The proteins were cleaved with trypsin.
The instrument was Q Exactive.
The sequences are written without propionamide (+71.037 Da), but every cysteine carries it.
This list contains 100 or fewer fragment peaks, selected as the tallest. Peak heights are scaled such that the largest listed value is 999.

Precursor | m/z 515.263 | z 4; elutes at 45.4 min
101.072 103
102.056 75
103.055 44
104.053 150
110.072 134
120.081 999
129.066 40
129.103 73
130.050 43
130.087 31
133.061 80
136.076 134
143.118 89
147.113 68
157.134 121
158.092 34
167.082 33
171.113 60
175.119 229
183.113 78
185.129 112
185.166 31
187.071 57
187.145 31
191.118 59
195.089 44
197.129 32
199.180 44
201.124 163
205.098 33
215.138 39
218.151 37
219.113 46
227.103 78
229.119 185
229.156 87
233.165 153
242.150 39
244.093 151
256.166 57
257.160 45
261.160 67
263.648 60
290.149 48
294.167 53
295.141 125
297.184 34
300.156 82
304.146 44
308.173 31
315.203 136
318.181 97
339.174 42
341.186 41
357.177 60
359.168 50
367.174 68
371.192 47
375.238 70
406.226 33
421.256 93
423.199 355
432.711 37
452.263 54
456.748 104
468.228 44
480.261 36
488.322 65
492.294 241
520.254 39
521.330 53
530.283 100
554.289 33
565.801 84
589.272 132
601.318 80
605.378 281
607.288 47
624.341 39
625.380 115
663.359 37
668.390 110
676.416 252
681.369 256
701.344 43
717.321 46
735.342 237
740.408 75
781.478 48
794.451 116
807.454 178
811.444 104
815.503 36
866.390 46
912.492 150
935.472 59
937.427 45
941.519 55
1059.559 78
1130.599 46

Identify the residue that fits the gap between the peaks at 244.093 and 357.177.
A difference of 113.084 is observed; it matches leucine or isoleucine (L/I), residue mass 113.084.

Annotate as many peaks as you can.
120.081,F immonium
681.369,y7
201.124,y2-NH3
244.093,b2
315.203,y3
110.072,H immonium
794.451,y8
101.072,Q immonium
318.181,internal-FGL
102.056,E immonium
129.103,y1-H2O
367.174,internal-GTAH
147.113,y1
357.177,b3
941.519,y9
452.263,y4
371.192,internal-LQE
341.186,y7 2+
624.341,y6
218.151,y2
663.359,y7-H2O
130.087,y1-NH3

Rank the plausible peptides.
DQLQEGEFGLFLGTAHPAK - 99%

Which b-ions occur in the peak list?
b2 and b3.

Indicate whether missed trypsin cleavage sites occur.
No missed sites.